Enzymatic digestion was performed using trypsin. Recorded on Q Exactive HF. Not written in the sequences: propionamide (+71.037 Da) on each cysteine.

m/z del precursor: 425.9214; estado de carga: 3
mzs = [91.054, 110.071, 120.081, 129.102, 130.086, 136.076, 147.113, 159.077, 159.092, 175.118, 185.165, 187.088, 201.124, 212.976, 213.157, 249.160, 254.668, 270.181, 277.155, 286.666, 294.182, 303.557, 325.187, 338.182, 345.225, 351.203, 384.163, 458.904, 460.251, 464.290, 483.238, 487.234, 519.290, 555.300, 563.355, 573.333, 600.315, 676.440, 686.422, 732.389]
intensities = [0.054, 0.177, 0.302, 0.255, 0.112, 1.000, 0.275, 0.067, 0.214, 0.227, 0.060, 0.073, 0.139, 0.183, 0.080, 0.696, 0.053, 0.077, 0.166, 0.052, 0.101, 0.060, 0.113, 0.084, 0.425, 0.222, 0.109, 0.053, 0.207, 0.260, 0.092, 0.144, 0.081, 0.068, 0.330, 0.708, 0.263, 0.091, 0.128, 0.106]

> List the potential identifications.
* M(ox)KPNILVIGFK - 0.99

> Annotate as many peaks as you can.
y1+ +K (147.113), y2+ +F (294.182), y3+ +G (351.203), y4+ +I (464.290), y5+ +V (563.355), y6+ +L (676.440), b4+ (487.234), b5+ +I (600.315), y1-H2O+ (129.102), y1-NH3+ (130.086), y2-NH3+ (277.155), internal VIG (270.181), internal PNI (325.187), imm(F) (120.081)
Further peaks fit a co-eluting peptide: YLLDIGR (2+, m/z 425.24): y1+ (175.118), y3+ (345.225), y4+ (460.251), y5+ (573.333), y6+ (686.422)